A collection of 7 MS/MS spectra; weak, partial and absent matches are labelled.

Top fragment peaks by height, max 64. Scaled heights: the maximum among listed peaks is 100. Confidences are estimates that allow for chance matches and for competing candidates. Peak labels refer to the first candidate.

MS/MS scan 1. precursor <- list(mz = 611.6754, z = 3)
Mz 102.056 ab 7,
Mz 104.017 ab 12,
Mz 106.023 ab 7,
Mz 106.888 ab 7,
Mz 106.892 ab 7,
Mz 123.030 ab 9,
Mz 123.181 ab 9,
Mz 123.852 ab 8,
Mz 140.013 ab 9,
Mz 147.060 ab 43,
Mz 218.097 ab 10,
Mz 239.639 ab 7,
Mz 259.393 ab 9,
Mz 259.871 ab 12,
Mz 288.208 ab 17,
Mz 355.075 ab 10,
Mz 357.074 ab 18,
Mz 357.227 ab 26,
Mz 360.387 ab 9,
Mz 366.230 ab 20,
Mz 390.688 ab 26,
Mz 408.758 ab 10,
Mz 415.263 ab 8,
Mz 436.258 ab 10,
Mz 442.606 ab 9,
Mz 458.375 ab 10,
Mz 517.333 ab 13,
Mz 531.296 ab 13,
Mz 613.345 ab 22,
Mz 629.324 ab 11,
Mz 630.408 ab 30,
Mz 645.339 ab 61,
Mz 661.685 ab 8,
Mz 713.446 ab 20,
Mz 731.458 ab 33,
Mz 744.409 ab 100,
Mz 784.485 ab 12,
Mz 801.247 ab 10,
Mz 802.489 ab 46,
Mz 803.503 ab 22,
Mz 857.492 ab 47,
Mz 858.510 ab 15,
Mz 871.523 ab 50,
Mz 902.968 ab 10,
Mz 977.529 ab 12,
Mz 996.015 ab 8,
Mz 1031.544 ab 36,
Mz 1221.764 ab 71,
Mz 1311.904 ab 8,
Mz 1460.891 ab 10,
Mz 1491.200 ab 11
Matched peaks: 288.208 (y2 +LR); 531.296 (y4 +QN[+0.9840]); 645.339 (y5 +N); 744.409 (y6 +V); 857.492 (y7 +L); 1031.544 (y8 +C[+71.0371]); 630.408 (b4); 731.458 (b5 +T); 802.489 (b6 +A); 713.446 (b5-H2O); 784.485 (b6-H2O)
Shortlist:
* [+229.1629]-VTSLTAC[+71.0371]LVNQN[+0.9840]LR	moderate
* [+229.1629]-VTSLTAC[+71.0371]LVNQ[+0.9840]NLR	very low

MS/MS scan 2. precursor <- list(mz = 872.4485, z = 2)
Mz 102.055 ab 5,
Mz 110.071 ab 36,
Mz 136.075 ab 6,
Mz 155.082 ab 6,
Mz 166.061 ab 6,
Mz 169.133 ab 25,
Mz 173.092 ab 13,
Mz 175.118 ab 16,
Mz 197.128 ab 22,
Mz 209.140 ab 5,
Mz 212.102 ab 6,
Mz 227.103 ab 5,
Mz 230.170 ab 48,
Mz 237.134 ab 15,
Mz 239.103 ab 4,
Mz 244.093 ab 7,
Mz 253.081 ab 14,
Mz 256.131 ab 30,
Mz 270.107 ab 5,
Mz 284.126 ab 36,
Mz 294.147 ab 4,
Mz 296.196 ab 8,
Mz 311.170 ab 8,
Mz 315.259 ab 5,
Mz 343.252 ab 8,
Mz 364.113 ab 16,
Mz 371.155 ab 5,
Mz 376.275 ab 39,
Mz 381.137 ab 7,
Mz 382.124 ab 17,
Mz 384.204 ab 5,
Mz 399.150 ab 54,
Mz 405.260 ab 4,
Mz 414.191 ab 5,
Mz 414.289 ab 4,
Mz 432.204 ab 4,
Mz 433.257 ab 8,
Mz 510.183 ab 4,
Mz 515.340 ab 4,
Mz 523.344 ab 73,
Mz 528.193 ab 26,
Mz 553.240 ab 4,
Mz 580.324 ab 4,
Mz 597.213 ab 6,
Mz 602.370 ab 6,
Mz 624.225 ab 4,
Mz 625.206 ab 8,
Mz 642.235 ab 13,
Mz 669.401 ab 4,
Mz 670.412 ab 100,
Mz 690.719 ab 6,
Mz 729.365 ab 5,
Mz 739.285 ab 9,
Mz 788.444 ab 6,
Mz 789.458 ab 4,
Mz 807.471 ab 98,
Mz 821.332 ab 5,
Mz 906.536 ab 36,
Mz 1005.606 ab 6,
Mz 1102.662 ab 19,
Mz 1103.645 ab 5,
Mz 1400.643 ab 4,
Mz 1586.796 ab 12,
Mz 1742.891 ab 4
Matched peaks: 175.118 (y1 +R); 729.365 (y5); 1400.643 (y11); 343.252 (b1 +[+229.1629]-L); 414.289 (b2 +A); 515.340 (b3 +T); 602.370 (b4 +S); 788.444 (b5 +W); 315.259 (a1); 1742.891 (p); 102.055 (E immonium); 136.075 (Y immonium); 230.170 (cleaved tag)
Shortlist:
* [+229.1629]-LATSWPEYYIDR isolated at M+1	low

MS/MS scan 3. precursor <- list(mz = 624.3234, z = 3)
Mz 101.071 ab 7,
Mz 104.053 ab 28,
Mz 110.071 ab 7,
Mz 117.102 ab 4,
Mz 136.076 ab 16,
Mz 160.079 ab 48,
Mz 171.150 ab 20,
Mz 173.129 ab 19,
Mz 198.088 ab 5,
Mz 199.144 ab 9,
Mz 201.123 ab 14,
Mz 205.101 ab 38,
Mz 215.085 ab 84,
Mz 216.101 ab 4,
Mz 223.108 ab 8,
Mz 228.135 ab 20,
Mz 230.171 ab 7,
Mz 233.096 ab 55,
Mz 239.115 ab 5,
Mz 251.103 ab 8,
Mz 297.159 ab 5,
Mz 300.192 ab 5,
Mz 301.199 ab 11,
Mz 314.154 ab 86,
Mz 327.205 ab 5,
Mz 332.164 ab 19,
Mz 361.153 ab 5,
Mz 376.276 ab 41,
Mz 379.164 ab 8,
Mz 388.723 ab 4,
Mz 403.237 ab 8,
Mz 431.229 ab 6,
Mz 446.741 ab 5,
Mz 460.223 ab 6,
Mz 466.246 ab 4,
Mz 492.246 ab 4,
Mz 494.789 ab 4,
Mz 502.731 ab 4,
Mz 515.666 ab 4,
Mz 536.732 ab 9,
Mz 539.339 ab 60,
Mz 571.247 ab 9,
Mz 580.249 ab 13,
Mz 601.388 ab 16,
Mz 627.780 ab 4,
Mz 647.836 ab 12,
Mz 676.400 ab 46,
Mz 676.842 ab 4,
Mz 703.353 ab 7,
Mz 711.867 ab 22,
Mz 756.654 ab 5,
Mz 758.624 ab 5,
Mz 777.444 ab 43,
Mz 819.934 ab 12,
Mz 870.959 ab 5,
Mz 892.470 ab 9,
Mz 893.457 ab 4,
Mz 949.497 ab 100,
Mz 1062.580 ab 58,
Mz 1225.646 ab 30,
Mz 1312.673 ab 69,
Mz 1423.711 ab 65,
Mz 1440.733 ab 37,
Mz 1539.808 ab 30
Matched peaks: 376.276 (y1 +K[+229.1629]); 539.339 (y2 +Y); 676.400 (y3 +H); 777.444 (y4 +T); 892.470 (y5 +D); 446.741 (y5^2); 949.497 (y6 +G); 1062.580 (y7 +L); 1225.646 (y8 +Y); 1312.673 (y9 +S); 1440.733 (y10 +Q); 1539.808 (y11 +V); 819.934 (y12^2 +V); 233.096 (b2 +MT); 332.164 (b3 +V); 431.229 (b4 +V); 466.246 (y6-H2O^2); 647.836 (y9-H2O^2); 1423.711 (y10-NH3); 711.867 (y10-H2O^2); 215.085 (b2-H2O); 314.154 (b3-H2O); 205.101 (a2); 403.237 (a4); 171.150 (internal-VV-CO); 173.129 (internal-TV-CO); 199.144 (internal-VV); 201.123 (internal-TV); 223.108 (internal-SY-CO); 228.135 (internal-VQ); 239.115 (internal-TH); 251.103 (internal-SY); 300.192 (internal-TVV); 327.205 (internal-VVQ); 361.153 (internal-QSY-H2O); 379.164 (internal-QSY); 492.246 (internal-QSYL); 101.071 (Q immonium); 104.053 (M immonium); 110.071 (H immonium); 136.076 (Y immonium); 230.171 (cleaved tag)
Shortlist:
* MTVVQSYLGDTHYK[+229.1629]	very high
Mods: a TMT 6/10/11-plex tag on K14
Backbone bonds with an ion: 12 of 13

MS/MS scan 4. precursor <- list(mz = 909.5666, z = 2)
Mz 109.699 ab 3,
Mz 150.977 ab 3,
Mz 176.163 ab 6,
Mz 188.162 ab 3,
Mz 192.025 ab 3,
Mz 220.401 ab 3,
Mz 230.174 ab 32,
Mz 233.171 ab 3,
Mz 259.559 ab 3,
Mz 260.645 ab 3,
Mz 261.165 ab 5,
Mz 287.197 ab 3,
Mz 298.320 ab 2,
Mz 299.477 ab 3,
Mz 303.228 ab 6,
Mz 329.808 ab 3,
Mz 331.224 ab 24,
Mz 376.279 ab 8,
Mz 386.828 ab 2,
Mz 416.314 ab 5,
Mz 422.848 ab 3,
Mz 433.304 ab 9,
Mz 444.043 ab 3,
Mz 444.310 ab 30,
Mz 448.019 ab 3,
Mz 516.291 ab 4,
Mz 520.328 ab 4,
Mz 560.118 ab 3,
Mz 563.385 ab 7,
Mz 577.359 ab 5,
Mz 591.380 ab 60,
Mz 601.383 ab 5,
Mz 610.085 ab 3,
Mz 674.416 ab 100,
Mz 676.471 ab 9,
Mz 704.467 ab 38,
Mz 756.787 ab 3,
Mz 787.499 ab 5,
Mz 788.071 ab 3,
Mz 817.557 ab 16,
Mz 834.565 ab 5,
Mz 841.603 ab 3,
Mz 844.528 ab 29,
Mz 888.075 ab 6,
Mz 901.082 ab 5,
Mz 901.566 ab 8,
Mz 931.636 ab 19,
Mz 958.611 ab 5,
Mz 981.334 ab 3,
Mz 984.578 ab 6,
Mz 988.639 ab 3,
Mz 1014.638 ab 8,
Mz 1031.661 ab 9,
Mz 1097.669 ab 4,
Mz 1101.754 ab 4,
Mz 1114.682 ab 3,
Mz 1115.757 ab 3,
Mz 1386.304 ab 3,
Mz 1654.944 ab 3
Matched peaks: 376.279 (y1 +K[+229.1629]); 433.304 (y2 +G); 577.359 (y4 +GS); 674.416 (y5 +P); 787.499 (y6 +L); 844.528 (y7 +G); 331.224 (b1 +[+229.1629]-T); 444.310 (b2 +L); 591.380 (b3 +F); 704.467 (b4 +I); 817.557 (b5 +L); 303.228 (a1); 416.314 (a2); 563.385 (a3); 676.471 (a4); 233.171 (internal-LF-CO); 261.165 (internal-LF); 230.174 (cleaved tag)
Shortlist:
* [+229.1629]-TLFILRGLPGSGK[+229.1629] isolated at M+1	high
Mods: a TMT 6/10/11-plex tag on the N-terminus and a TMT 6/10/11-plex tag on K13
Backbone bonds with an ion: 11 of 12

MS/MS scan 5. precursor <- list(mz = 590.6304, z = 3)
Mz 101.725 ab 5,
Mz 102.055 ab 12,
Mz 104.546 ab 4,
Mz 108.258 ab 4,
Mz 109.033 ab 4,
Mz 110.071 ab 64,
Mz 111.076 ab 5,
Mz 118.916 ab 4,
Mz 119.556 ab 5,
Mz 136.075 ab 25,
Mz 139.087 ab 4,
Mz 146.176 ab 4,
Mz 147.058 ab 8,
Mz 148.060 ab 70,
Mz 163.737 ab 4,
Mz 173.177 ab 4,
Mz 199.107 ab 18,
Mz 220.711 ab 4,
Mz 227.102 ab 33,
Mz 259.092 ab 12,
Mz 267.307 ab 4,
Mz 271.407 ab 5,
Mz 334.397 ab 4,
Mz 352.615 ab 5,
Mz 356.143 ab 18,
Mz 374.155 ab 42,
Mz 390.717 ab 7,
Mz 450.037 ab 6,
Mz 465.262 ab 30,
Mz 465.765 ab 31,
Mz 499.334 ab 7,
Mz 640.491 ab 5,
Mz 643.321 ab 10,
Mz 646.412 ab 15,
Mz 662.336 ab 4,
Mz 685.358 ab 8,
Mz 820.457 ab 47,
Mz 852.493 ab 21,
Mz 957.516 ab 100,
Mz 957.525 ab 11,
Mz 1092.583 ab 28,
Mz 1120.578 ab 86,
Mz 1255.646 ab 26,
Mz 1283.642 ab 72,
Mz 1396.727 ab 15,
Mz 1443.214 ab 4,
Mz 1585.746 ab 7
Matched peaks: 148.060 (y1 +E); 374.155 (y3 +PE); 646.412 (b4); 820.457 (b5 +C[+71.0371]); 957.516 (b6 +H); 1120.578 (b7 +Y); 1283.642 (b8 +Y); 1396.727 (b9 +L); 259.092 (y2-H2O); 356.143 (y3-H2O); 1092.583 (a7); 1255.646 (a8); 199.107 (internal-PE-CO); 227.102 (internal-PE); 102.055 (E immonium); 110.071 (H immonium); 136.075 (Y immonium); 111.076 (H immonium 13C)
Shortlist:
* [+229.1629]-VLGFC[+71.0371]HYYLPEE	very high
Mods: a TMT 6/10/11-plex tag on the N-terminus and propionamide on C5
Backbone bonds with an ion: 7 of 11

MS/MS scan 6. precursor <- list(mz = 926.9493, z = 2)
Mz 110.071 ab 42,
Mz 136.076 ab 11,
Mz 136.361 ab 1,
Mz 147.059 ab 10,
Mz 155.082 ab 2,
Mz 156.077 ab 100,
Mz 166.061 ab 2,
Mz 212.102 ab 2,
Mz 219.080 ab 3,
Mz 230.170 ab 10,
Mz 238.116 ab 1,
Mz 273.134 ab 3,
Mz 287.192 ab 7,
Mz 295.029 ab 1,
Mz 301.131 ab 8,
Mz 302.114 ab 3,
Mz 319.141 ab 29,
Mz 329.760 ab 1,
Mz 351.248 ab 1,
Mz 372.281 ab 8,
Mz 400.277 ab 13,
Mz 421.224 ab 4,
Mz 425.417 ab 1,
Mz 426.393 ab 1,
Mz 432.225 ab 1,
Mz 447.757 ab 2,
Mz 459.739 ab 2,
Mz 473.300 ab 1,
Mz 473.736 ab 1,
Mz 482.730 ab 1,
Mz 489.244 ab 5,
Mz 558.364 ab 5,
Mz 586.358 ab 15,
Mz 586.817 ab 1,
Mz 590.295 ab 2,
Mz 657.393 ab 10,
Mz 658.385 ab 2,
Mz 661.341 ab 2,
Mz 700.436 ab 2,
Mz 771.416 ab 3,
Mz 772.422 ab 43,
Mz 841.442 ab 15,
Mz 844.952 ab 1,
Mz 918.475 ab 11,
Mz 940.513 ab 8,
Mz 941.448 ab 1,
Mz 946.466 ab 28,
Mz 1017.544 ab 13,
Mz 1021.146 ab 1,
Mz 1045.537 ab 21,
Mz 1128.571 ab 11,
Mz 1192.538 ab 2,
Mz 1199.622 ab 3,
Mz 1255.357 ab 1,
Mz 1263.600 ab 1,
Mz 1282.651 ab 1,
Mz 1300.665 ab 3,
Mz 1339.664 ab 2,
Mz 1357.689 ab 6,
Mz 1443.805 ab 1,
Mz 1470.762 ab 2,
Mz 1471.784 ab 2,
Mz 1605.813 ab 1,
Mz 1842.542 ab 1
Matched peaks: 156.077 (y1 +H); 319.141 (y2 +Y); 432.225 (y3 +L); 489.244 (y4 +G); 590.295 (y5 +T); 287.192 (b1 +[+229.1629]-G); 400.277 (b2 +L); 586.358 (b3 +W); 657.393 (b4 +A); 772.422 (b5 +D); 946.466 (b6 +C[+71.0371]); 1045.537 (b7 +V); 1263.600 (b9 +M[+15.9949]A); 301.131 (y2-H2O); 1128.571 (b8-CH4SO); 1300.665 (b10-CH4SO); 1357.689 (b11-CH4SO); 1470.762 (b12-CH4SO); 372.281 (a2); 558.364 (a3); 918.475 (a6); 1017.544 (a7); 219.080 (internal-M[+15.9949]A); 110.071 (H immonium); 136.076 (Y immonium); 230.170 (cleaved tag)
Shortlist:
* [+229.1629]-GLWADC[+71.0371]VM[+15.9949]ATGLYH	very high
Mods: a TMT 6/10/11-plex tag on the N-terminus, propionamide on C6 and oxidation on M8
Backbone bonds with an ion: 12 of 13

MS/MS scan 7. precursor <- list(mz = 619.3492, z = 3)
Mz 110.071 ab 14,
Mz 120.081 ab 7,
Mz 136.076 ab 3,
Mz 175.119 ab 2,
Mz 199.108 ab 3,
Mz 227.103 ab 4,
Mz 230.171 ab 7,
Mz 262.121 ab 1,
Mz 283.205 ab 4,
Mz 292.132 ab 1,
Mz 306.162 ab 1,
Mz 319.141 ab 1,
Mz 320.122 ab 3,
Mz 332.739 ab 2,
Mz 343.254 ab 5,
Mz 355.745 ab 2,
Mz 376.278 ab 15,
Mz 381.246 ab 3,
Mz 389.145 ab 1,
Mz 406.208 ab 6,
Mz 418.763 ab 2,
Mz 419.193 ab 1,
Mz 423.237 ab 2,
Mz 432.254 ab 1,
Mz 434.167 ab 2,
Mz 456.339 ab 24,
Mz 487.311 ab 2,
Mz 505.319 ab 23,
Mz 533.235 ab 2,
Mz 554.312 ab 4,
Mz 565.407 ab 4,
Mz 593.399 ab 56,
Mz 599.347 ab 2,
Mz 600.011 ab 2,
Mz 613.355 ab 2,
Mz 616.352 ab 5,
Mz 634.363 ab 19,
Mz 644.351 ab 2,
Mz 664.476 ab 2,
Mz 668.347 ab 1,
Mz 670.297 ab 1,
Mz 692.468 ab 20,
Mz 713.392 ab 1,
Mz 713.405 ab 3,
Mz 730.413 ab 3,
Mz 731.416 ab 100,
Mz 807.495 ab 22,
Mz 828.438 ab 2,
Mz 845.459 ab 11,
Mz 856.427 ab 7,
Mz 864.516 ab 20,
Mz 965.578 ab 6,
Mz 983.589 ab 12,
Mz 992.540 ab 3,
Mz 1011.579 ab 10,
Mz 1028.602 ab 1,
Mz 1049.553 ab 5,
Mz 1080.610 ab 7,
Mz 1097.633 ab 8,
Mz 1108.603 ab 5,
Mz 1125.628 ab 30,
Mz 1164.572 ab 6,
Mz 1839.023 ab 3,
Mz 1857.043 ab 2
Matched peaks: 376.278 (y1 +K[+229.1629]); 505.319 (y2 +E); 634.363 (y3 +E); 731.416 (y4 +P); 845.459 (y5 +N); 423.237 (y5^2); 1049.553 (y7 +GF); 1164.572 (y8 +N[+0.9840]); 343.254 (b1 +[+229.1629]-I); 456.339 (b2 +L); 593.399 (b3 +H); 692.468 (b4 +V); 807.495 (b5 +N[+0.9840]); 864.516 (b6 +G); 1011.579 (b7 +F); 1125.628 (b8 +N); 487.311 (y2-H2O); 616.352 (y3-H2O); 713.405 (y4-H2O); 828.438 (y5-NH3); 1108.603 (b8-NH3); 554.312 (b8-H2O^2); 565.407 (a3); 664.476 (a4); 983.589 (a7); 1097.633 (a8); 199.108 (internal-PE-CO); 227.103 (internal-PE); 262.121 (internal-FN); 319.141 (internal-GFN); 419.193 (internal-VN[+0.9840]GF); 434.167 (internal-N[+0.9840]GFN); 110.071 (H immonium); 120.081 (F immonium); 230.171 (cleaved tag)
Shortlist:
* [+229.1629]-ILHVN[+0.9840]GFNPEEK[+229.1629]	very high
Mods: a TMT 6/10/11-plex tag on the N-terminus, deamidation on N5 and a TMT 6/10/11-plex tag on K12
Backbone bonds with an ion: 11 of 11

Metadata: Source organism: Mus musculus. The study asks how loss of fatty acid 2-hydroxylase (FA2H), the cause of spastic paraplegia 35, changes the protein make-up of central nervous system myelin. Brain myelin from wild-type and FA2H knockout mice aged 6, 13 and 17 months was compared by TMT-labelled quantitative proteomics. Protease used: trypsin. Source instrument: LTQ Orbitrap Velos. Peaks come from MaxQuant's processed lists, in which most multiply charged fragments are given as 1+.